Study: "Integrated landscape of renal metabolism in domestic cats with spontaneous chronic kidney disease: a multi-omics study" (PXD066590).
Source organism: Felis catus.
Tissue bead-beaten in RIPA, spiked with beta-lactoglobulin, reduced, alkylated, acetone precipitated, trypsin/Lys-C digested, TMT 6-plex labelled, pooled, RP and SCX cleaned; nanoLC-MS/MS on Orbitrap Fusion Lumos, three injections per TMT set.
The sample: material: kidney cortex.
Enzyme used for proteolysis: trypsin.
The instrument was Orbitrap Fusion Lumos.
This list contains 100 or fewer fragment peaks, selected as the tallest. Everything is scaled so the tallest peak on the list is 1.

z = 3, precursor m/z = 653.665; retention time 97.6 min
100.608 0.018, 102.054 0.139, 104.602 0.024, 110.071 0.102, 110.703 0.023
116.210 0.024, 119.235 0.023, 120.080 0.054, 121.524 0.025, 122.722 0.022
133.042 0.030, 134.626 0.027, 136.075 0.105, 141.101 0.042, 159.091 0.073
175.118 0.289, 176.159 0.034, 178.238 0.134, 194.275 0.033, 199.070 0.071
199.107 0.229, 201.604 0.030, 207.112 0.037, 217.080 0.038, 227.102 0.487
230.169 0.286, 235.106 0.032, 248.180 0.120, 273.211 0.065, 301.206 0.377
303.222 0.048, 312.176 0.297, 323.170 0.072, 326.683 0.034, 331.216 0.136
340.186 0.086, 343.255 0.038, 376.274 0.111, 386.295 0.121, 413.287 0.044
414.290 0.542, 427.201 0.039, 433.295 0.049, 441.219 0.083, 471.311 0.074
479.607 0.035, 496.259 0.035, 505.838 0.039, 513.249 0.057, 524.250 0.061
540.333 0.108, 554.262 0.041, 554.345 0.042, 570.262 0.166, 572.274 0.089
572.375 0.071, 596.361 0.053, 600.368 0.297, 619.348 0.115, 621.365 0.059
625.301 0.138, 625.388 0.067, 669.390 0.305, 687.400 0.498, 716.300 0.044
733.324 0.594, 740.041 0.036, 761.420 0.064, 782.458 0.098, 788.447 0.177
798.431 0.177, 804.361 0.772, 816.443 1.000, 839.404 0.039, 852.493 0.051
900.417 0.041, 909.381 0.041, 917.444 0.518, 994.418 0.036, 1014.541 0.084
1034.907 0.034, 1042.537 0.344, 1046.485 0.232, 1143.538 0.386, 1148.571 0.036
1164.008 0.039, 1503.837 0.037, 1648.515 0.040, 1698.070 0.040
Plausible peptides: {"[TMT6plex]-AIWSEPELAYEEHR": 0.99}
Modifications: a TMT 6/10/11-plex tag on the N-terminus
Formula: C86[13C]4H132N21[15N]O27
Calculated monoisotopic mass: 1957.9737 Da
Explained intensity: 77%
Protein's organism: Felis catus
Neutral mass: 1957.973 Da
Residues whose order the peaks leave open: none
Annotated peaks: 102.054 is Imm-E | 110.071 is Imm-H | 136.075 is Imm-Y | 159.091 is Imm-W | 175.118 is y1 | 199.070 is int. SE-H2O | 199.107 is int. EP-CO | 207.112 is int. AY-CO | 217.080 is int. SE | 227.102 is int. EP | 230.169 is tag ion | 235.106 is int. AY | 273.211 is a1 | 301.206 is b1 | 312.176 is y2 | 340.186 is int. PEL | 386.295 is a2 | 414.290 is b2 | 441.219 is y3 | 570.262 is y4 | 572.274 is y9++ | 572.375 is a3 | 600.368 is b3 | 669.390 is b4-H2O | 687.400 is b4 | 716.300 is y5-NH3 | 733.324 is y5 | 788.447 is a5 | 798.431 is b5-H2O | 804.361 is y6 | 816.443 is b5 | 900.417 is y7-NH3 | 917.444 is y7 | 1014.541 is a7 | 1042.537 is b7 | 1046.485 is y8 | 1143.538 is y9